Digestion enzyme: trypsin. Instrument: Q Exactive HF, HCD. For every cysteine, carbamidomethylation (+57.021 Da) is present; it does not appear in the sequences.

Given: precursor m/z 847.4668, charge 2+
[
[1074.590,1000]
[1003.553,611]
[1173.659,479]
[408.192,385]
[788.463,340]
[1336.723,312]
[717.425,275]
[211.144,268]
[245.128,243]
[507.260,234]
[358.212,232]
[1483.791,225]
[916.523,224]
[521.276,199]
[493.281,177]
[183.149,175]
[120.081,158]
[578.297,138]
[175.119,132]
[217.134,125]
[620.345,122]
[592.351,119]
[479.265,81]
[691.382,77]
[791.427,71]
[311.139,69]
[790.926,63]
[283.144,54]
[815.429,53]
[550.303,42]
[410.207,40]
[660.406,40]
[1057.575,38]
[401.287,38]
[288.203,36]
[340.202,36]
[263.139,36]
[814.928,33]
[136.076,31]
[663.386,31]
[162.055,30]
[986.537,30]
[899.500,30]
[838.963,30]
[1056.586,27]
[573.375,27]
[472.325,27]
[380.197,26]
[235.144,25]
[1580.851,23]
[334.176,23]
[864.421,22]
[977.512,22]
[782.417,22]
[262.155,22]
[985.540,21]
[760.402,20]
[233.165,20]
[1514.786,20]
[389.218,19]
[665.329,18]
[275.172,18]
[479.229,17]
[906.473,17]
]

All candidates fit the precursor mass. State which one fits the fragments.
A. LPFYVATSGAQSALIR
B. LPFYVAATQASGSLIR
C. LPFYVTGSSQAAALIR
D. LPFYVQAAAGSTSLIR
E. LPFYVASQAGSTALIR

Best fit: E
b and y ions with a match: 16 for A, 15 for B, 15 for C, 13 for D and 23 for E.

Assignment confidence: 0.99
Fragment annotation: 120.081 = imm F | 136.076 = imm Y | 175.119 = y1 | 183.149 = a2 | 211.144 = b2 | 217.134 = int PF-CO | 235.144 = int YV-CO | 245.128 = int PF | 263.139 = int YV | 283.144 = int FY-CO | 288.203 = y2 | 311.139 = int FY | 334.176 = int YVA | 340.202 = b3-H2O | 358.212 = b3 | 401.287 = y3 | 408.192 = int PFY | 410.207 = int FYV | 472.325 = y4 | 493.281 = a4 | 507.260 = int PFYV | 521.276 = b4 | 573.375 = y5 | 578.297 = int PFYVA | 592.351 = a5 | 620.345 = b5 | 660.406 = y6 | 663.386 = a6 | 665.329 = int PFYVAS | 691.382 = b6 | 717.425 = y7 | 760.402 = b7-H2O | 782.417 = y15-NH3^2 | 788.463 = y8 | 790.926 = y15^2 | 791.427 = y15^2+i | 899.500 = y9-NH3 | 906.473 = b8 | 916.523 = y9 | 977.512 = b9 | 985.540 = y10-H2O | 1003.553 = y10 | 1056.586 = y11-H2O | 1074.590 = y11 | 1173.659 = y12 | 1336.723 = y13 | 1483.791 = y14 | 1580.851 = y15